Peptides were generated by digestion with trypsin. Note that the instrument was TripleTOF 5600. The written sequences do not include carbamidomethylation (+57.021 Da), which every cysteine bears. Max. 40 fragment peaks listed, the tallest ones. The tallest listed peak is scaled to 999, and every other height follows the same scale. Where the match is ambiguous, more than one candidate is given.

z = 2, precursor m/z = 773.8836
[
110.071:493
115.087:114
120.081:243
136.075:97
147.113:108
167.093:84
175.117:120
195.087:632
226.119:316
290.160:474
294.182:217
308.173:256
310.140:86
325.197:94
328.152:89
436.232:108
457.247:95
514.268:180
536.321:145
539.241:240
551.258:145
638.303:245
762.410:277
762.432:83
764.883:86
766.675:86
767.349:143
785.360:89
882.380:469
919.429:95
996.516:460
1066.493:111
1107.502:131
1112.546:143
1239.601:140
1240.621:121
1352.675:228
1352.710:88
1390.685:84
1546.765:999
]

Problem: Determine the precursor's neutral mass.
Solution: M = (m/z − 1.00728) × 2 = 1545.753 Da.

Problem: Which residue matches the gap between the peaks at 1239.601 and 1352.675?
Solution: Observed difference: 113.074. Matching residue: leucine or isoleucine (L/I). Residue mass: 113.084.

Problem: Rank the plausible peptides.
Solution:
  HGLQDSFPETFLR, 0.99

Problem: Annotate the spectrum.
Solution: [(110.071, "imm(H)"), (120.081, "imm(F)"), (167.093, "a2"), (175.117, "y1"), (195.087, "b2"), (290.160, "b3-H2O"), (308.173, "b3"), (310.140, "internal-PET-H2O"), (328.152, "internal-PET"), (436.232, "b4"), (536.321, "y4"), (551.258, "b5"), (762.410, "y6"), (764.883, "precursor-H2O^2+"), (767.349, "b7-H2O"), (785.360, "b7"), (996.516, "y8"), (1239.601, "y10"), (1352.675, "y11"), (1546.765, "precursor")]

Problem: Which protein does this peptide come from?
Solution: Uncharacterized protein (MS3_00004460, A0A6A5DBX0), residues 53 to 65; it is shared, with other genes numbering 1.